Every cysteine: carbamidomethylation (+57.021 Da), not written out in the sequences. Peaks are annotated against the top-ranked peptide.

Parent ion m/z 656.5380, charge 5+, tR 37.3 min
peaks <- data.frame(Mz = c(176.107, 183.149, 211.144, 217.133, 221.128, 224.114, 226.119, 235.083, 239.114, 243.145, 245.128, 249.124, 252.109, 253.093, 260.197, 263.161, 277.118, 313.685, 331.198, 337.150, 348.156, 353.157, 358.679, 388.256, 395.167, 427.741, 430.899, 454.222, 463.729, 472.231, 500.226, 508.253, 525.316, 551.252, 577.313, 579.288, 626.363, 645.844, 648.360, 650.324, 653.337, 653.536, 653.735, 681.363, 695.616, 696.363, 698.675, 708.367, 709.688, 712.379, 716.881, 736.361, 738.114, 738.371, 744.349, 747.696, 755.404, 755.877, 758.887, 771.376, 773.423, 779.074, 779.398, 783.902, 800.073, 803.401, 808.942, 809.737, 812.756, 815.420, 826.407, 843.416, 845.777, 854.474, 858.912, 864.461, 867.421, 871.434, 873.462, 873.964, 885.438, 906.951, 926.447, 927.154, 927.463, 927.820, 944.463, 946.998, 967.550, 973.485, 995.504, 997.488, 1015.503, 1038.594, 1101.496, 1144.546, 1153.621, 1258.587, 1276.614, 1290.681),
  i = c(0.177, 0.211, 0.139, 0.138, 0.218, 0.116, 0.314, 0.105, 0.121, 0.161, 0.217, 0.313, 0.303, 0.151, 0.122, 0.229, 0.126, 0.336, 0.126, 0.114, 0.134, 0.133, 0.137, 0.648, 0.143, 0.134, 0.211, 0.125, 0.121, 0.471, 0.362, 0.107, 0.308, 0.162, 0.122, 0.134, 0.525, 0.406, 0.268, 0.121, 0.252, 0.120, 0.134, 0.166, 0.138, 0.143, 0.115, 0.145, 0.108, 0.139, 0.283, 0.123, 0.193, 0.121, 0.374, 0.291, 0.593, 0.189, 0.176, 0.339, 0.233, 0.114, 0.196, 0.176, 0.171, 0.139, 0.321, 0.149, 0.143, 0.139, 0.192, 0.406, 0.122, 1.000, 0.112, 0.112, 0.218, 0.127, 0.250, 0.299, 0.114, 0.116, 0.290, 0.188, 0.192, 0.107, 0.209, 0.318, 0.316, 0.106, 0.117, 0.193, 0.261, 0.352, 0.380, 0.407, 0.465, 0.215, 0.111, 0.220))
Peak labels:
260.197 → y2
388.256 → y4
525.316 → y5
263.161 → y5++
626.363 → y6
313.685 → y6++
755.404 → y7
854.474 → y8
427.741 → y8++
967.550 → y9
1038.594 → y10
1153.621 → y11
577.313 → y11++
1290.681 → y12
645.844 → y12++
430.899 → y12+++
681.363 → y13++
716.881 → y14++
773.423 → y15++
808.942 → y16++
873.462 → y17++
946.998 → y18++
712.379 → y20+++
779.074 → y22+++
812.756 → y23+++
845.777 → y24+++
927.154 → y26+++
249.124 → b2
500.226 → b4
744.349 → b6
843.416 → b7
944.463 → b8
1015.503 → b9
508.253 → b9++
1144.546 → b10
1258.587 → b11
867.421 → b15++
747.696 → b20+++
771.376 → b21+++
708.367 → y14-NH3++
864.461 → y17-H2O++
926.447 → b8-H2O
463.729 → b8-H2O++
997.488 → b9-H2O
858.912 → b15-NH3++
221.128 → a2
472.231 → a4
815.420 → a7
217.133 → internal PF-CO
224.114 → internal NH-CO
239.114 → internal TH
243.145 → internal NK
245.128 → internal PF
252.109 → internal NH
253.093 → internal HD
277.118 → internal FE
348.156 → internal FEA
353.157 → internal TNH
395.167 → internal AAHD
873.964 → y17++ isotope
Sequence: FTNHPFVTAENKFEALAAHDAIVETHGALK
Estimated confidence: secure
Other contenders: nothing close
Elemental formula: C149H224N40O44
Monoisotopic mass: 3277.6520 Da
Precursor error: +0.5 ppm
Share of listed intensity explained: 71%
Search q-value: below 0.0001
Protein: Fumarate hydratase class II (fumC, A5FAJ1)
Observed mass: 3277.654 Da
Order taken from the database: F1-T2, N3-H4, P5-F6, G27-A28, L29-K30

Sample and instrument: The analysed material came from Flavobacterium johnsoniae UW101. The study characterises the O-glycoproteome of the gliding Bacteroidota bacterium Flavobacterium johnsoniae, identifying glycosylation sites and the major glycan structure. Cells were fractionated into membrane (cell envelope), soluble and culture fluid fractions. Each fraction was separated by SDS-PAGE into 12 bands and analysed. Experimental condition: strain: UW101; extract: SDS-PAGE gel bands, trypsin digest. Protease for the digest: trypsin. MS/MS acquired on Orbitrap Fusion Lumos.